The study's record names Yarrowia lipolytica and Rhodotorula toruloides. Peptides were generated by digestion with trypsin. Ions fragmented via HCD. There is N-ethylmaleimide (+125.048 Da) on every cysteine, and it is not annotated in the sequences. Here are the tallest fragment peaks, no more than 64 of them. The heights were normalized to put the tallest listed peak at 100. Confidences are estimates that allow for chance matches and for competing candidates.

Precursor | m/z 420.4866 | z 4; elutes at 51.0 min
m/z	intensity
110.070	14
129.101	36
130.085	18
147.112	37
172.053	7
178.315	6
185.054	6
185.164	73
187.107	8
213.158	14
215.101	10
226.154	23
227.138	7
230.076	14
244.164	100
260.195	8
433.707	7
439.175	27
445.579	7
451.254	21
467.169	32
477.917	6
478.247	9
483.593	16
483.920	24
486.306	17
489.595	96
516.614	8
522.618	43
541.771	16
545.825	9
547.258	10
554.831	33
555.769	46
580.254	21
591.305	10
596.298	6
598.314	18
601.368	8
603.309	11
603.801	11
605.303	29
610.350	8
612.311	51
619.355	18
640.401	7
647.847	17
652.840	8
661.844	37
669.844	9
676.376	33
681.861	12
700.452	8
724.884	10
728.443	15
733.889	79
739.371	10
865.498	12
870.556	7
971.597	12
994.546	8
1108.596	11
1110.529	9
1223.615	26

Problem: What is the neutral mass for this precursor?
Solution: 1677.917 Da; that is (m/z − 1.00728) times 4.

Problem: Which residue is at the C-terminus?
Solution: Lysine, K.

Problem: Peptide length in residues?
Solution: Its length is 14 residues.

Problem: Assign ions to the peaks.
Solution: 110.070: imm. H | 129.101: y1-H2O | 130.085: y1-NH3 | 147.112: y1 | 185.164: a2 | 187.107: internal VD-CO | 213.158: b2 | 215.101: internal VD | 226.154: y2-H2O | 227.138: y2-NH3 | 230.076: internal DN | 244.164: y2 | 451.254: y11^3 | 486.306: y8^2 | 489.595: y12^3 | 522.618: y13^3 | 545.825: y9-H2O^2 | 554.831: y9^2 | 601.368: y5 | 610.350: y10-H2O^2 | 619.355: y10^2 | 652.840: b11-H2O^2 | 661.844: b11^2 | 676.376: y11^2 | 724.884: y12-H2O^2 | 733.889: y12^2 | 870.556: y7 | 971.597: y8

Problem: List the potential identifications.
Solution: LVDNEHTIRPFIPK (near certain)

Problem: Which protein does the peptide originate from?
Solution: Elongation factor 3 (RHTO0S_07e00760g, A0A061AZA9, Rhodotorula toruloides), residues 304 to 317; number of other genes with the same peptide: 1.